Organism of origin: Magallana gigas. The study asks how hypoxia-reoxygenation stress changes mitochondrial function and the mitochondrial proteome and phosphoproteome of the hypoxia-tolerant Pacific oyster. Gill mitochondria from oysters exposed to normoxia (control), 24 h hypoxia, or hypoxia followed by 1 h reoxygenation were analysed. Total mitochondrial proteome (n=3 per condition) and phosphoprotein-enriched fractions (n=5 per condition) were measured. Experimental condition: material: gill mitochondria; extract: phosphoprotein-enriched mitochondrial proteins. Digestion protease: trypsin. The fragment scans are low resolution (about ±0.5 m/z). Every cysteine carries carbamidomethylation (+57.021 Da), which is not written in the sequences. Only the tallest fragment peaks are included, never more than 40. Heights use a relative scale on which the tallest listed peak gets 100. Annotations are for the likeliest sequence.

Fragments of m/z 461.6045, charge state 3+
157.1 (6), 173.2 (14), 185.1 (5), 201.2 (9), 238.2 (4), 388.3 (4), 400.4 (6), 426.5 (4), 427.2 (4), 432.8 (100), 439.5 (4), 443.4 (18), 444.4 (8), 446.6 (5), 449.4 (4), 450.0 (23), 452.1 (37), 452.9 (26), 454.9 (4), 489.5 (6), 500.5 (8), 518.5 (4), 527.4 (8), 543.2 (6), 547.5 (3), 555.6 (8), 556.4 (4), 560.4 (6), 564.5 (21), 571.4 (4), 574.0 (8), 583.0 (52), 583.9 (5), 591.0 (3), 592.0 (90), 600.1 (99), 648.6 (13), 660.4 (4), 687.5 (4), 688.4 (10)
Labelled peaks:
432.8  y12(3+)
600.1  y11(2+)
564.5  y10(2+)
648.6  y12(2+)
555.6  y10-18(2+)
500.5  y9(2+)
543.2  y5
157.1  a2
185.1  b2
238.2  b3-18
Putative peptide: SPAQQSIKPSVIK
Match probability: 0.98
PTMs: none; Elemental formula: C61H107N17O19; Precursor error: -0.9 ppm; Cleavages seen: 5 of 12; Neutral mass: 1381.792 Da; Stretches of unproven order: Q5-K8, P9-K13